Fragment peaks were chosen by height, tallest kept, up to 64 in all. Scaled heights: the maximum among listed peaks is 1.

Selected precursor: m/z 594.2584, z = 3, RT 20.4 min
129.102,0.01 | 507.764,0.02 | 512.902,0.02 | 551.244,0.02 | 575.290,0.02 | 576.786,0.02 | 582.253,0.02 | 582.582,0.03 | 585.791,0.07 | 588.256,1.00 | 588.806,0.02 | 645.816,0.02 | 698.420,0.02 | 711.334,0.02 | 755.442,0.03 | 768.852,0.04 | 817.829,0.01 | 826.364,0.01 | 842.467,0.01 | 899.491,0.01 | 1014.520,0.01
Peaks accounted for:
| m/z | ion |
|---|---|
| 588.806 | y9++ |
| 645.816 | y10++ |
| 711.334 | y11++ |
| 768.852 | y12++ |
| 512.902 | y12+++ |
| 826.364 | y13++ |
| 551.244 | y13+++ |
| 817.829 | b13++ |
| 129.102 | y1-H2O |
| 588.256 | precursor-H2O+++ |
First choice: EDDMNHC(+57.02)VKTFQEK
How sure: high, 90%
Runners-up: nothing close
Chemical formula: C73H113N21O27S2
Calculated mass: 1779.7556 Da
Bonds covered: 6 of 13
Precursor neutral mass: 1779.753 Da
Residues whose order the peaks leave open: H6-E13

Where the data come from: Sample conditions: run type: standard. Peptides were fragmented with HCD. These are synthetic peptides, not a digest.